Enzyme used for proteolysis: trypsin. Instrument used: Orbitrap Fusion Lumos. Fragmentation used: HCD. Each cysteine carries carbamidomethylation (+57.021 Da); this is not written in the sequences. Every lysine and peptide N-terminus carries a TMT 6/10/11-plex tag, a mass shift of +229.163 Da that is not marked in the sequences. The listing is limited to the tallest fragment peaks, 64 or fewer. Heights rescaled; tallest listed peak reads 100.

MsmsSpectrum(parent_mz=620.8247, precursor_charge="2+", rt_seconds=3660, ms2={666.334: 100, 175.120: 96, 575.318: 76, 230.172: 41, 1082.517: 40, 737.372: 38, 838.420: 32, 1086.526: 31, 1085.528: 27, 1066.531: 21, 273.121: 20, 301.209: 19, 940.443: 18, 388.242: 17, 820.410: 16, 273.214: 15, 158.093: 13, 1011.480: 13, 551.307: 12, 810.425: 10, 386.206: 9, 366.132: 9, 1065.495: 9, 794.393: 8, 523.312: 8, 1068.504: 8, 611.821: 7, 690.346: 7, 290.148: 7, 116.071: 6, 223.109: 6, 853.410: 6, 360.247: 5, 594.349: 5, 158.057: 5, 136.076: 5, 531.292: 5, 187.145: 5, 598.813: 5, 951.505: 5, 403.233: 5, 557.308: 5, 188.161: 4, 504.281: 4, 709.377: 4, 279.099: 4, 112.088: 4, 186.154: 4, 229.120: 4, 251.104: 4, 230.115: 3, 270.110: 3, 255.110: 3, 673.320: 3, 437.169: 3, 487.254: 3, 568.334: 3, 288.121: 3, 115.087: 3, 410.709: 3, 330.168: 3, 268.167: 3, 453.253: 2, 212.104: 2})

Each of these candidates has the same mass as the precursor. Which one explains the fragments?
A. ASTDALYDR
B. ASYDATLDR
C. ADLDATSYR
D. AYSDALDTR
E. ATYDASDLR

B (ASYDATLDR).

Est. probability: 0.99
Peak assignments:
112.088  imm(R-NH3)
136.076  imm(Y)
158.093  y1-NH3
175.120  y1
223.109  internal SY-CO
229.120  internal LD
230.172  tag ion
251.104  internal SY
270.110  internal DAT-H2O
273.121  y2-NH3
273.214  a1
279.099  internal YD
288.121  internal DAT
290.148  y2
301.209  b1
330.168  internal TLD
360.247  a2
366.132  internal SYD
386.206  y3-NH3
388.242  b2
403.233  y3
437.169  internal SYDA
487.254  y4-NH3
504.281  y4
523.312  a3
551.307  b3
557.308  y5-H2O
575.318  y5
611.821  precursor-H2O^2
666.334  b4
673.320  y6-NH3
690.346  y6
709.377  a5
737.372  b5
810.425  a6
820.410  b6-H2O
838.420  b6
853.410  y7
940.443  y8
951.505  b7
1066.531  b8